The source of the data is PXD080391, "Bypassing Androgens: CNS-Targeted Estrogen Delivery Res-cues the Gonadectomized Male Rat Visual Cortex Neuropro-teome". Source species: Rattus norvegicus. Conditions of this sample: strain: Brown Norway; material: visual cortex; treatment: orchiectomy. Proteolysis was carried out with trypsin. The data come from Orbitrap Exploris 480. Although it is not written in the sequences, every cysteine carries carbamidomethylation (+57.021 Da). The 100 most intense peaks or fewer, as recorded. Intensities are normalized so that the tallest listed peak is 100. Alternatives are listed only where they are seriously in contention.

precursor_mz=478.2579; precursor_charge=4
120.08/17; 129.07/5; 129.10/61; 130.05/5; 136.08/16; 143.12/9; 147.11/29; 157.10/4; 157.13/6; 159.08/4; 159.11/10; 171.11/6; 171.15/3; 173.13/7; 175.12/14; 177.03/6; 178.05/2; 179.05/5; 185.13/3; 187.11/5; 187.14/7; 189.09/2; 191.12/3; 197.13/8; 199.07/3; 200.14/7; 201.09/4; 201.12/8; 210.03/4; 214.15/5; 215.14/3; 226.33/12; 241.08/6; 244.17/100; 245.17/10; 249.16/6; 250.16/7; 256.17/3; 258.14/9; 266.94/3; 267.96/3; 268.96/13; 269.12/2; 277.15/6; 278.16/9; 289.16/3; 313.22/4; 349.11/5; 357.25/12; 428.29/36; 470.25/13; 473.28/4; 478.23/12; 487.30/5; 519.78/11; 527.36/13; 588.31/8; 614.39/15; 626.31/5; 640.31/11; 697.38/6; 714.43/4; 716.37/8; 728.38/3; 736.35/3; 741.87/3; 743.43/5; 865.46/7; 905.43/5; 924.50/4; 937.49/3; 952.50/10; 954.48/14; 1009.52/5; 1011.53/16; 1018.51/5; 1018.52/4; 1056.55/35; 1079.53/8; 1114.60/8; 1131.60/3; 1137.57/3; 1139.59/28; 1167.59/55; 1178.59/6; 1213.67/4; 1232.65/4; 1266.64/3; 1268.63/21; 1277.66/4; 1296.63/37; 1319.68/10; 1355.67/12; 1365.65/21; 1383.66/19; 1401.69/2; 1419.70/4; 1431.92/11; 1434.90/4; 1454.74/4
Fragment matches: 129.10 is y1-H2O, 147.11 is y1, 159.08 is b2, 244.17 is y2, 245.17 is y2 M+1, 258.14 is int SVA, 289.16 is b8^3, 357.25 is y3, 428.29 is y4, 527.36 is y5, 614.39 is y6, 640.31 is b12-NH3^2, 741.87 is b14^2, 743.43 is y7, 865.46 is b8, 924.50 is a9, 952.50 is b9, 1139.59 is a11, 1167.59 is b11, 1268.63 is a12, 1296.63 is b12, 1355.67 is a13, 1365.65 is b13-H2O, 1383.66 is b13
Rank 1: ASARPRPESSQESVALPK - firm, 99%
Calculated mass: 1909.0017 Da
Mass error: +0.4 ppm
Protein match: Protein bassoon (Bsn, O88778)
Position in protein: 873-890
Species: Rattus norvegicus
Neutral mass: 1909.002 Da